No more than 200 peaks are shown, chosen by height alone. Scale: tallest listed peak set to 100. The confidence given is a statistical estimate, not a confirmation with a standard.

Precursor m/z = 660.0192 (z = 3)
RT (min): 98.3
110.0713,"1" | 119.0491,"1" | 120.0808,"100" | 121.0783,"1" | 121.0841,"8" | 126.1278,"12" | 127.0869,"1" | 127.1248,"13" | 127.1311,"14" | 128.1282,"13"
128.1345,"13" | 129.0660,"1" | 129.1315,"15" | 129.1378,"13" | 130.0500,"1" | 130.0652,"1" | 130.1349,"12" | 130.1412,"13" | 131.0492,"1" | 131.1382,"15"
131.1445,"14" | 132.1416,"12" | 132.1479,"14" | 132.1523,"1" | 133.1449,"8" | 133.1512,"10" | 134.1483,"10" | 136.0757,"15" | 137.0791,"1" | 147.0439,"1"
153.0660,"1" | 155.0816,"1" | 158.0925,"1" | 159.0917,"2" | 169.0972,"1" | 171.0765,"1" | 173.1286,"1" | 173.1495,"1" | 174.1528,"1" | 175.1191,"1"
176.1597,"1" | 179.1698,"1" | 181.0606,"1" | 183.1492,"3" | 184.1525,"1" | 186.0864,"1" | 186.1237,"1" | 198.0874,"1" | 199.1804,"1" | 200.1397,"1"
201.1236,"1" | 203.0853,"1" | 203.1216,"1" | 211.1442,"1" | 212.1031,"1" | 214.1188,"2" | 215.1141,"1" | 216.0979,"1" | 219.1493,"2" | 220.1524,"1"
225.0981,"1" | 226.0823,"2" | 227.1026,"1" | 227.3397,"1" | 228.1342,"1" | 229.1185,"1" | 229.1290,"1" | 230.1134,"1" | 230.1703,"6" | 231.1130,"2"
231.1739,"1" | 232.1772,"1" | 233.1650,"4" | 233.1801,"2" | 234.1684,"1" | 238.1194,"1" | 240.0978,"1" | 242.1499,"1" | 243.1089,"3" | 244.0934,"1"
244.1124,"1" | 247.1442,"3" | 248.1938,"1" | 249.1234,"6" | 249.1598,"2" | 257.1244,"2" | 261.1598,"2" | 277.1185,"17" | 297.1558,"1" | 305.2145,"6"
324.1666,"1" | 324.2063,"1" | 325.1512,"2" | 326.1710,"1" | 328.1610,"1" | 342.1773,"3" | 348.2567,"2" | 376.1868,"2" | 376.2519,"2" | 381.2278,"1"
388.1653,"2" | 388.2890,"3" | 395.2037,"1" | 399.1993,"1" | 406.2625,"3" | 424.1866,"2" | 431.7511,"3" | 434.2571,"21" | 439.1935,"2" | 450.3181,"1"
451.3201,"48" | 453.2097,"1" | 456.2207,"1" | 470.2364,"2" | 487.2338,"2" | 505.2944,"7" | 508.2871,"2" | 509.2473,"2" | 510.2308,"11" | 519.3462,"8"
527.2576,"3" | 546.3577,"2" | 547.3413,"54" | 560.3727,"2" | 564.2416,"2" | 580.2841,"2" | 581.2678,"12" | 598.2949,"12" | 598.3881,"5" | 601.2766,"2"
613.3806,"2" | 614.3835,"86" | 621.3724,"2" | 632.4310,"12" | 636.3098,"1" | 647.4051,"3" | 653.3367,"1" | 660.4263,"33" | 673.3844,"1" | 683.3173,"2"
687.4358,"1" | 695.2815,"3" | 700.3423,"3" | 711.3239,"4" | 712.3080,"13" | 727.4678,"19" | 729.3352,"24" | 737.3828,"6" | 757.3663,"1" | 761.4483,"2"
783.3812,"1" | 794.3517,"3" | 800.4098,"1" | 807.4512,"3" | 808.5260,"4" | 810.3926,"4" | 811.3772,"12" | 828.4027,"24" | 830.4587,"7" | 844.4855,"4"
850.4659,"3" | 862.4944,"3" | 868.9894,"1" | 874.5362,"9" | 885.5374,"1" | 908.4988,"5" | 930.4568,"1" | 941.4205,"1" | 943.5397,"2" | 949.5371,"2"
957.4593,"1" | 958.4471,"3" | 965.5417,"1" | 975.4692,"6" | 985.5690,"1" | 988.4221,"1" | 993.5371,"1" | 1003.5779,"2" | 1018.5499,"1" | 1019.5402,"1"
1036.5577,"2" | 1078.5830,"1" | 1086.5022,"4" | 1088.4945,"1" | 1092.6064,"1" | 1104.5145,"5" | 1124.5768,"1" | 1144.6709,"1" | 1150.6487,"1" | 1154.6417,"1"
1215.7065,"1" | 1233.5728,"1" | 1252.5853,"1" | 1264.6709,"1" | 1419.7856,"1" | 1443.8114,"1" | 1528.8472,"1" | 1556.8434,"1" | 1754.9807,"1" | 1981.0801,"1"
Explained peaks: 120.08 imm. F, 121.08 imm. F M+1, 126.13 reporter, 127.12 reporter, 127.13 reporter, 128.13 reporter, 128.13 reporter, 129.13 reporter, 129.14 reporter, 130.13 reporter, 130.14 reporter, 131.14 reporter, 131.14 reporter, 132.14 reporter, 132.15 reporter, 132.15 reporter, 133.14 reporter, 133.15 reporter, 134.15 reporter, 136.08 imm. Y, 137.08 imm. Y M+1, 158.09 internal NA-28, 186.09 internal NA, 186.12 internal NV-28, 203.09 internal AM, 214.12 internal NV, 215.11 a2, 219.15 internal VF-28, 220.15 internal VF-28 M+1, 225.10 b2-18, 226.08 b2-17, 233.17 internal FL-28, 234.17 internal FL-28 M+1, 243.11 b2, 244.11 b2 M+1, 247.14 internal VF, 249.12 internal FE-28, 257.12 internal NAA, 261.16 internal FL, 277.12 internal FE, 305.21 cleaved tag, 324.17 b3-18, 325.15 b3-17, 328.16 internal NVN, 342.18 b3, 376.19 internal VFE, 388.17 internal NAAM, 399.20 internal NVNA, 424.19 internal FEF, 439.19 b4-17, 451.32 y1, 456.22 b4, 509.25 b5-18, 510.23 b5-17, 527.26 b5, 580.28 b6-18, 581.27 b6-17, 598.29 b6, 614.38 y2, 711.32 b7-18, 712.31 b7-17, 727.47 y3, 729.34 b7, 800.41 a8, 810.39 b8-18, 811.38 b8-17, 828.40 b8, 874.54 y4, 957.46 b9-18, 958.45 b9-17, 975.47 b9, 985.57 y5-18, 1003.58 y5, 1086.50 b10-18, 1104.51 b10, 1150.65 y6, 1233.57 b11-18
Candidate peptides:
* QNVNAAMVFEFLYK(tmtpro), near certain
Formula: C86[13C]7H141N19[15N]2O24S
Monoisotopic mass: 1977.0355 Da
Mass error: +0.2 ppm
Matched intensity: 71%
Backbone bonds with an ion: 12 of 13
Protein: AP-2 complex subunit mu (Ap2m1, P84092)
Residues: 71-84
Observed mass: 1977.036 Da
Residues whose order the peaks leave open: Q1-N2

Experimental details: Taxonomy: Rattus norvegicus. Sample conditions: material: hippocampus; time: young adult (8 weeks old at start); tmt mix: ethanol gavage and water gavage rats; fraction: 10. The protease used was trypsin. Mass spectrometer used: Q Exactive HF.